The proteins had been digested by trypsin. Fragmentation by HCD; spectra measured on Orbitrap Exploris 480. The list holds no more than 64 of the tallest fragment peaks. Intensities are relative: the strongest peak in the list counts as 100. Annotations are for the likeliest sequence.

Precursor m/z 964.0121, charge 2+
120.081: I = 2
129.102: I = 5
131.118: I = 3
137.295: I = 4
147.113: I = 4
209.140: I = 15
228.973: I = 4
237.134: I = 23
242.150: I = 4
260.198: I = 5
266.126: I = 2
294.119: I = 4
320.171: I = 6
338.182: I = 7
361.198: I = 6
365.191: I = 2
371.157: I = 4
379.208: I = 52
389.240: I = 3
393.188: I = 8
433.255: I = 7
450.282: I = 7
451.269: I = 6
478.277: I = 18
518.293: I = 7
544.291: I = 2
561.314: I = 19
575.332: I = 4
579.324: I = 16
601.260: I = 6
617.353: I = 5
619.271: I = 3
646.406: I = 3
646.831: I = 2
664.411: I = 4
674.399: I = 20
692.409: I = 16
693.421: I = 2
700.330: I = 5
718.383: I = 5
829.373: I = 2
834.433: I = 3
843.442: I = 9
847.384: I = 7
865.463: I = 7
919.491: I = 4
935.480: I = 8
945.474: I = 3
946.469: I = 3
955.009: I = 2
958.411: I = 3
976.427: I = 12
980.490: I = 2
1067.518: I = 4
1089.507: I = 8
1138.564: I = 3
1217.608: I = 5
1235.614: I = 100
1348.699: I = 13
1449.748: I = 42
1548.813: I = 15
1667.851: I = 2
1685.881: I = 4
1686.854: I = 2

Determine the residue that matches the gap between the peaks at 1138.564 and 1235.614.
Observed difference: 97.050. Matching residue: proline (P). Residue mass: 97.053.

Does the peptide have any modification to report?
No reportable modification.

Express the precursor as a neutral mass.
1926.010 Da, which is the difference m/z − 1.00728 multiplied by 2.

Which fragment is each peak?
y11	1235.614
b3	379.208
y13	1449.748
int HV	237.134
b6-H2O	674.399
b5-H2O	561.314
b4	478.277
b5	579.324
b6	692.409
int HV-CO	209.140
y14	1548.813
y12	1348.699
y15^2	843.442
int HVT	338.182
a4	450.282
y7	865.463
b3-H2O	361.198
int HVTI	451.269
int HVT-H2O	320.171
y2	260.198
y11-H2O	1217.608
y1-H2O	129.102
y5	617.353
y1	147.113
int PASD	371.157
y15	1685.881
y9	1067.518
b2	242.150
a6	664.411
y10	1138.564
int PASDFT	619.271
y3	389.240
y8	980.490
prec-H2O^2	955.009
imm(F)	120.081
int QH	266.126
int QHV	365.191
b12-H2O^2	646.831

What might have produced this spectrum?
- LQHVTIPASDFTVEEIK	very high, 99%

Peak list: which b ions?
b2, b3, b4, b5 and b6.

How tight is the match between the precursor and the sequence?
The m/z calculates to 964.0122, so the error is -0.1 ppm.

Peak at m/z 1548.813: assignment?
Ion y14 is the peak at m/z 1548.813: the last 14 residues (VTIPASDFTVEEIK), charge 1+.

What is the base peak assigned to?
The peak at m/z 1235.614 is y11: the last 11 residues (PASDFTVEEIK), charge 1+.